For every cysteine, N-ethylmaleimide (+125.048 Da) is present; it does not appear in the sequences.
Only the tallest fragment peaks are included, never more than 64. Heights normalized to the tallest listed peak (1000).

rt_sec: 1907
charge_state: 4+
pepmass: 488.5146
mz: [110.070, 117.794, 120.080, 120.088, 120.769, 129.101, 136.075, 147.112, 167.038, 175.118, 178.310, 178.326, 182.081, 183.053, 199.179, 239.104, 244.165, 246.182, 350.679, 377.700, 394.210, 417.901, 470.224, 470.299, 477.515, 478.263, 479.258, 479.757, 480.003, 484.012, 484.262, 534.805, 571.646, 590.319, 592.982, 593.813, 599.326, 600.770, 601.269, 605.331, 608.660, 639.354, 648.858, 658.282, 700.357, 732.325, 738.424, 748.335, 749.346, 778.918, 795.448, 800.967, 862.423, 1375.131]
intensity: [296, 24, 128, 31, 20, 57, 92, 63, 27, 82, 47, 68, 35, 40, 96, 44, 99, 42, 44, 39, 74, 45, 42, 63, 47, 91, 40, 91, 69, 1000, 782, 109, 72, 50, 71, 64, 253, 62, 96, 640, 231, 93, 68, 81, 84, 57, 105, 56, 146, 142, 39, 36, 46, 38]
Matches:
* HTRPYVEIVRPHYQR [near certain, 99%]
Modifications: none
Chemical formula: C88H135N29O22
Calculated monoisotopic mass: 1950.0336 Da
Mass error: -2.2 ppm
Residues the ladder does not order: P4-Y5, V9-R10, P11-Q14
Peak labels:
110.07: H immonium
136.08: Y immonium
175.12: y1
350.68: y5^2
377.70: b6^2
417.90: b10^3
478.26: y7^2
484.01: precursor-H2O^4
484.26: precursor-NH3^4
534.81: y8^2
571.65: y13^3
590.32: y9-H2O^2
592.98: b14^3
599.33: y9^2
605.33: y14^3
648.86: y10^2
700.36: y5
778.92: y12^2

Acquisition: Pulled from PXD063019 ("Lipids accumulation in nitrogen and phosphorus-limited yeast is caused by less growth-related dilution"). The study's record names Yarrowia lipolytica and Rhodotorula toruloides. Recorded for this sample: strain: IFO0880; material: cells; method: label-free data-dependent acquisition, Orbitrap Fusion Lumos. Cleaved with trypsin. Fragmentation was done with HCD.